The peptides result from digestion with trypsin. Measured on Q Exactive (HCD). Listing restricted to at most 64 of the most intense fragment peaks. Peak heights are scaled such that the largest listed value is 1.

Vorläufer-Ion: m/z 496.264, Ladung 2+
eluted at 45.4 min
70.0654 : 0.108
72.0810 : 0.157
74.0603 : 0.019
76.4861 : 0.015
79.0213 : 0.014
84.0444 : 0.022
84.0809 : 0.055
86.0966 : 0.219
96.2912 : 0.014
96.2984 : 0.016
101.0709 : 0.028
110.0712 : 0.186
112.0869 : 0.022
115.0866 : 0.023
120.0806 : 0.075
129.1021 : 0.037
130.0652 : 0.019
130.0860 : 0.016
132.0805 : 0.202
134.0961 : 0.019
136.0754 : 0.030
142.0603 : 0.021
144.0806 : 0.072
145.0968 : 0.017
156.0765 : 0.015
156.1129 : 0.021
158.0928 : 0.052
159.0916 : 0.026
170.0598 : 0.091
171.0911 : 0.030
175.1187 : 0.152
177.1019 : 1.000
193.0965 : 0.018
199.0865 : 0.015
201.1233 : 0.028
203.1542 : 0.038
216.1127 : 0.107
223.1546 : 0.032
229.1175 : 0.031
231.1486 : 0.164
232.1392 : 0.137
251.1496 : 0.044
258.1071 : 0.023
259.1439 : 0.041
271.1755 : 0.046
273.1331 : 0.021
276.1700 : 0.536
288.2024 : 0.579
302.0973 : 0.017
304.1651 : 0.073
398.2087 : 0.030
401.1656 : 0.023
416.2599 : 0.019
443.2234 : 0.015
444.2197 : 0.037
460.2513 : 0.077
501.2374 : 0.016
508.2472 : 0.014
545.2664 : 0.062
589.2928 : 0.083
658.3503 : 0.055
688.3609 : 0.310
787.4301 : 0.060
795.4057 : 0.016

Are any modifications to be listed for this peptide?
Yes. To be listed: carbamidomethylation on the N-terminus.

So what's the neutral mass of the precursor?
990.513 Da, calculated as (m/z − 1.00728) × 2.

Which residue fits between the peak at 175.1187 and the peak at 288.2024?
The gap comes to 113.0837. The residue that fits is leucine or isoleucine (L/I), residue mass 113.0841.

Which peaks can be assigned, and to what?
y1 = 175.1187, y2 = 288.2024, y4 = 460.2513, y6 = 688.3609, y7 = 787.4301, b2 = 304.1651, b5 = 589.2928, y1-NH3 = 158.0928, y2-NH3 = 271.1755, y4-NH3 = 443.2234, a1 = 177.1019, a2 = 276.1700, VE-CO internal = 201.1233, VE internal = 229.1175, EGD internal = 302.0973, VEGD internal = 401.1656, immonium V = 72.0810, immonium E-H2O = 84.0444, immonium L/I = 86.0966, immonium R-NH3 = 112.0869, immonium F = 120.0806

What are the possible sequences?
(cam)-FVVEGDLR
Confidence in the match: 0.90
Alternatives: nothing close

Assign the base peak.
m/z 177.1019 is due to a1, that is, the first residue (F), charge 1+, minus CO.

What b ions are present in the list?
b2 and b5.

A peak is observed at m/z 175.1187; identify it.
The peak at m/z 175.1187 is y1: the last residue (R), charge 1+.